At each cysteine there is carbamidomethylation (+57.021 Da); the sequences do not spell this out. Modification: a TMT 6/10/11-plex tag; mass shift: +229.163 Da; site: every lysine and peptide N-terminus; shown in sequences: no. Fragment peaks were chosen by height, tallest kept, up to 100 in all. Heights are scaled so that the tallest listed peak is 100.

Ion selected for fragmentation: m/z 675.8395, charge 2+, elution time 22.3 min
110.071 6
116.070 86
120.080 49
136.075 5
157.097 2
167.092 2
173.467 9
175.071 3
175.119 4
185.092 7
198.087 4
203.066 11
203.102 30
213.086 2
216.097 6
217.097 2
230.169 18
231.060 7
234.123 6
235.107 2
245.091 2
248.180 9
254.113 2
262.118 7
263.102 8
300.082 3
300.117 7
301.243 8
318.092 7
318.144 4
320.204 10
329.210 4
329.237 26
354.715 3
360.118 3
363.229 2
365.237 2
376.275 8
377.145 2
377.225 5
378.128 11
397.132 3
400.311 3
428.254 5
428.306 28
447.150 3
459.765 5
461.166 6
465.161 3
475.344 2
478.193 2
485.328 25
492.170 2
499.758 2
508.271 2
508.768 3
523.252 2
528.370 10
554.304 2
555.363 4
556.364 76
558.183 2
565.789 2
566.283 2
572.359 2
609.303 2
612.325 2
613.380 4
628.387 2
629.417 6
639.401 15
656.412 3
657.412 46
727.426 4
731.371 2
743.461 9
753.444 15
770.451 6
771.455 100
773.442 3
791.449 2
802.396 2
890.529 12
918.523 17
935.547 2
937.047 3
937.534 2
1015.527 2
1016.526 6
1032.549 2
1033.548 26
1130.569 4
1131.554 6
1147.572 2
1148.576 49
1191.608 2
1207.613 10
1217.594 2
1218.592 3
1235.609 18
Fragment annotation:
m/z 116.070: y1
m/z 203.102: y2
m/z 329.237: b1
m/z 428.306: b2
m/z 485.328: b3
m/z 556.364: b4
m/z 657.412: b5
m/z 771.455: b6
m/z 918.523: b7
m/z 1033.548: b8
m/z 1148.576: b9
m/z 1235.609: b10
m/z 185.092: y2-H2O
m/z 300.117: y3-H2O
m/z 639.401: b5-H2O
m/z 753.444: b6-H2O
m/z 1016.526: b8-NH3
m/z 1130.569: b9-H2O
m/z 1131.554: b9-NH3
m/z 1217.594: b10-H2O
m/z 1218.592: b10-NH3
m/z 301.243: a1
m/z 400.311: a2
m/z 528.370: a4
m/z 629.417: a5
m/z 743.461: a6
m/z 890.529: a7
m/z 1207.613: a10
m/z 157.097: internal VG
m/z 175.071: internal DS-CO
m/z 198.087: internal TN-H2O
m/z 203.066: internal DS
m/z 216.097: internal TN
m/z 231.060: internal DD
m/z 234.123: internal NF-CO
m/z 235.107: internal FD-CO
m/z 262.118: internal NF
m/z 263.102: internal FD
m/z 300.082: internal DDS-H2O
m/z 318.092: internal DDS
m/z 377.145: internal NFD
m/z 378.128: internal FDD
m/z 465.161: internal FDDS
m/z 478.193: internal TNFD
m/z 492.170: internal NFDD
m/z 120.080: immonium F
m/z 230.169: cleaved tag
Best candidate: VVGATNFDDSP [almost certain, 99%]
Molecular formula: C56[13C]4H92N13[15N]O21
Error: -1.6 ppm
Matched intensity: 82%
Bond coverage: 10 of 10
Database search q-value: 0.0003
Organism: Chaetomium thermophilum
Neutral mass: 1349.664 Da
Residues whose order the peaks leave open: none

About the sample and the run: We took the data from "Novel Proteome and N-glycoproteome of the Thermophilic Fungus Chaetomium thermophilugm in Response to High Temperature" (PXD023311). The sample originates from Thermochaetoides thermophila. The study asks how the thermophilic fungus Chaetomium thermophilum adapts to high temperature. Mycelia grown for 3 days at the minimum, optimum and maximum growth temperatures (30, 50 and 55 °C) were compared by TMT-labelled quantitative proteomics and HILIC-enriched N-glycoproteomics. Experimental condition: strain: CGMCC 3.17990; material: mycelium; medium: CCM medium; time: 3 days growth; temperature: 30, 50 and 55 °C mixed in one TMT set; fraction: 4. Proteins were proteolysed with trypsin. Acquired on Q Exactive Plus with HCD.